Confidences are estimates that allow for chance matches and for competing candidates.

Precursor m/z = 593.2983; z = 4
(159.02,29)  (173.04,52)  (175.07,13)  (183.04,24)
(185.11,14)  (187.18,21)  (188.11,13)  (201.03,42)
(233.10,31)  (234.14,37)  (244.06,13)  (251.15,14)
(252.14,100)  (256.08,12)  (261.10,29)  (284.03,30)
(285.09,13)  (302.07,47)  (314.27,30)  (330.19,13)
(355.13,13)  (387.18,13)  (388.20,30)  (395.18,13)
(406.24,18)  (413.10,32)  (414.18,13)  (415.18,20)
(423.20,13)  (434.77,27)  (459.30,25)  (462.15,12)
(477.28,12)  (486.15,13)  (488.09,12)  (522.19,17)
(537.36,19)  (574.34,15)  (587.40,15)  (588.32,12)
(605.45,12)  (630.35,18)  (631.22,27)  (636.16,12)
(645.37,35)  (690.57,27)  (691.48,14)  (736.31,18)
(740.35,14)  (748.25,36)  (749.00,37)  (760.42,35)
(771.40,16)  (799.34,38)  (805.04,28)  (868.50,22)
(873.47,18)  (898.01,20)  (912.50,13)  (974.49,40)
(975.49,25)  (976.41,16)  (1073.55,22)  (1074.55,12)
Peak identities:
252.14	y2
388.20	y3
459.30	y4
645.37	y5
760.42	y6
873.47	y7
974.49	y8
1073.55	y9
605.45	y10^2
748.25	y13^2
805.04	y14^2
898.01	y16^2
201.03	b2
234.14	y2-H2O
183.04	b2-H2O
173.04	a2
537.36	y9^2 or y14^3
159.02	Imm-W
975.49	y8 iso1
1074.55	y9 iso1
Leading candidate: EAMEDGEIDGNK[+8.0142]VTLDWAK[+8.0142]PK[+8.0142] (prob. 0.99)
Elemental formula: C83[13C]18H160N20[15N]6O36S; Precursor error: +0.2 ppm; Bonds covered: 13 of 20; From protein: Nucleolin (NCL, P19338); Protein positions: 628-648; Observed mass: 2369.164 Da

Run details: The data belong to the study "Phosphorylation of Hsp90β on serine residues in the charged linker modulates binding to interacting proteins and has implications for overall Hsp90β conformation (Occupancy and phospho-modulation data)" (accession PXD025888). This sample is of Homo sapiens origin. Instrument = Orbitrap Fusion. Fragment masses are of low resolution, good to about 0.5 m/z.